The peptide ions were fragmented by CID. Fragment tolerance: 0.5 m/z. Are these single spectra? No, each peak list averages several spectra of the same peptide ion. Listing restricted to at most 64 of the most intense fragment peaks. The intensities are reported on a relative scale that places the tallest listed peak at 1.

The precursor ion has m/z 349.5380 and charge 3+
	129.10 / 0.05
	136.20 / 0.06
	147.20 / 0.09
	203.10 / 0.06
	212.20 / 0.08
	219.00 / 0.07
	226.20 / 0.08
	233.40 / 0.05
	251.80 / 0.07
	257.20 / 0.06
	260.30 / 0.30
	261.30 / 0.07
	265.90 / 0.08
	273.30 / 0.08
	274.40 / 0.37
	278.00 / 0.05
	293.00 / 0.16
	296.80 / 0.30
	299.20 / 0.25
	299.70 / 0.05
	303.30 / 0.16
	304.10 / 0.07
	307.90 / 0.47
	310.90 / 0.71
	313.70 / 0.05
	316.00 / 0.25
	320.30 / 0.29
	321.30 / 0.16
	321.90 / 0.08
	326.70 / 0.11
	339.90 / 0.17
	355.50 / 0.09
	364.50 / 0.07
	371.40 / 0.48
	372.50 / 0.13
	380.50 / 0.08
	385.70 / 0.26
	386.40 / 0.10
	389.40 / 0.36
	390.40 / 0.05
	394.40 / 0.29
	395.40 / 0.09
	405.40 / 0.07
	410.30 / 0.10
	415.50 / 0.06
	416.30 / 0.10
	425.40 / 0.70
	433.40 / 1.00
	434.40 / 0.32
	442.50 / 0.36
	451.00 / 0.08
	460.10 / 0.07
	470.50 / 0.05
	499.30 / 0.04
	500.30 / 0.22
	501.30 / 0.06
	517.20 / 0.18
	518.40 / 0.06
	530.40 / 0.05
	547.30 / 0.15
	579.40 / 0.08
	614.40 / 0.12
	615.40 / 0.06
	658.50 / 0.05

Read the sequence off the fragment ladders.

The precursor appears at m/z 349.5380 with charge 3+; its neutral mass is 1045.592 Da.

y-ion series, C-terminus onward, starting at 19.018 (water plus a proton):
y1 147.20: +128.18 = K/Q
y2 260.30: +113.10 = L/I
y3 389.40: +129.10 = E
y5 614.40: +225.00 = a mass that would fit K/Q + P
Taking the last y ion from MH+ leaves 432.20 = a gap, left open

b ladder (N-terminus first), start = proton (1.007):
b2 320.30: +319.29 = a mass that would fit R + Y
b3 433.40: +113.10 = L/I
b4 530.40: +97.00 = P
b5 658.50: +128.10 = K/Q
Last b ion to whole peptide (MH+, less water): 370.09 = a gap, left open

From these steps alone: [319.29]LP(K/Q)EL(K/Q). Each L may be isoleucine.

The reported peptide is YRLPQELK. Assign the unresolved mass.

The gap of 319.29 is YR, calculated 319.164.
Peptide mass: 1045.592 Da (calculated).

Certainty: almost certain, 99%
Peaks accounted for: {"147.20": "y1", "260.30": "y2", "389.40": "y3", "614.40": "y5", "307.90": "y5 2+", "364.50": "y6 2+", "442.50": "y7 2+", "320.30": "b2", "433.40": "b3", "530.40": "b4", "265.90": "b4 2+", "658.50": "b5", "394.40": "b6 2+", "451.00": "b7 2+", "355.50": "y6-H2O 2+", "416.30": "b3-NH3", "405.40": "a3", "390.40": "y3 isotope", "434.40": "b3 isotope", "615.40": "y5 isotope"}